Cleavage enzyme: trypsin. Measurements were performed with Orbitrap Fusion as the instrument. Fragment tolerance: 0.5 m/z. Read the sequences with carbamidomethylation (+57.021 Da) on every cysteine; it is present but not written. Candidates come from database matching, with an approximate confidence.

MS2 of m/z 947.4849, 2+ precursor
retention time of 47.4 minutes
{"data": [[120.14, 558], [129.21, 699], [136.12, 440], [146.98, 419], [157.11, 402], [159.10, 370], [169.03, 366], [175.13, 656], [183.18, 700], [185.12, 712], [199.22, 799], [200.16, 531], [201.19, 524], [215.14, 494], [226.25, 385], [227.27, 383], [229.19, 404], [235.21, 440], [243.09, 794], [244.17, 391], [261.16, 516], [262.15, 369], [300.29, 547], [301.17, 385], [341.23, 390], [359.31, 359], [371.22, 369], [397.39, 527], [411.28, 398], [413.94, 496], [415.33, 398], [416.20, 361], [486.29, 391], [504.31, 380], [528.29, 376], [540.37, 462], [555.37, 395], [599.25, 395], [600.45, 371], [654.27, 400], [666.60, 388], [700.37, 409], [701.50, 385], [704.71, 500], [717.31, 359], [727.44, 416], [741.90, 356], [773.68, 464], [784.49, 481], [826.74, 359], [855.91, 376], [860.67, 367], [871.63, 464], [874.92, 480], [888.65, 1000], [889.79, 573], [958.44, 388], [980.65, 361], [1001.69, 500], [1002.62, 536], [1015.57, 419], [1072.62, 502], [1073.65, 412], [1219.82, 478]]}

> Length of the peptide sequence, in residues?
Residue count: 17.

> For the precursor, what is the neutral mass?
(m/z − 1.00728) × 2 = 1892.955 Da.

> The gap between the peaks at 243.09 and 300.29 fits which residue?
The step is 57.20; glycine (G) has residue mass 57.02 and matches it.

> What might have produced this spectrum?
IEGVEFFAINTDAQALR
How sure: very high, 99%

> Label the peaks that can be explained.
888.65 [y8+]; 243.09 [b2+]; 175.13 [y1+]; 889.79 [y8+ isotope]; 120.14 [imm(F)]; 300.29 [b3+]; 1072.62 [y10+]; 1001.69 [y9+]; 215.14 [a2+]; 1219.82 [y11+]; 1073.65 [y10+ isotope]; 528.29 [b5+]; 359.31 [y3+]; 826.74 [y15++]